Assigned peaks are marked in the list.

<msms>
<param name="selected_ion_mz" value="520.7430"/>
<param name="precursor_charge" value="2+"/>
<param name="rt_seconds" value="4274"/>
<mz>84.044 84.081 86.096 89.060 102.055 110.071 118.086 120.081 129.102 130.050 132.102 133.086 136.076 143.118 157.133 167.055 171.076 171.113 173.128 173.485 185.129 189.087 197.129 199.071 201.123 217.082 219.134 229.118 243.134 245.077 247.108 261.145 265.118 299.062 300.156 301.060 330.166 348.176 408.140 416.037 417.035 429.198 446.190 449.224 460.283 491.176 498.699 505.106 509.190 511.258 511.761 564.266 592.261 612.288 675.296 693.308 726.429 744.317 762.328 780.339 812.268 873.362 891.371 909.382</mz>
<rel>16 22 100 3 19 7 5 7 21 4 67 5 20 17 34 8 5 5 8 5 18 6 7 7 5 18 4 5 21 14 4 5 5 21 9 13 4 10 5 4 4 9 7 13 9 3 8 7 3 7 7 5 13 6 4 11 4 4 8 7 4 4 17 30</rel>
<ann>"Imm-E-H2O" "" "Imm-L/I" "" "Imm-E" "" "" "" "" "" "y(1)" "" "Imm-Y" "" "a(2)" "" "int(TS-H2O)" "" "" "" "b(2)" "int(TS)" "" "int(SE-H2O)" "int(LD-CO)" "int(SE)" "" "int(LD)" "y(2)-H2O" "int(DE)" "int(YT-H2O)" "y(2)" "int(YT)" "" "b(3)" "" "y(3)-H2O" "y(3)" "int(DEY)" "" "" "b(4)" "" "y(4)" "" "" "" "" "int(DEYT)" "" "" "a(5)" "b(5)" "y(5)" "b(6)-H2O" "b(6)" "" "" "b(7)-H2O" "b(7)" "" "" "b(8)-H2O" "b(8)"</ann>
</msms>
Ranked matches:
1. ALDEYTSEL (99%)
Mods: none
Theoretical neutral mass: 1039.4710 Da
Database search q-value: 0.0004
From protein: Inositol-3-phosphate synthase 1 (ISYNA1, Q9NPH2)
Protein's organism: Homo sapiens
Residues whose order the peaks leave open: A1-L2

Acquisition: Species: Homo sapiens. Conditions of this sample: run type: fraction series; strain: SK-N-MC expressing HLA-A*02:01; material: cells; health: Ewing sarcoma; treatment: interferon gamma; dose: 100 IU/mL; time: 24 h; extract: HLA class I peptides (bb7.2 immunoprecipitation); fraction: 8. Digestion: none; peptides measured without protease treatment. The spectra come from Orbitrap Fusion, and fragmentation was by HCD.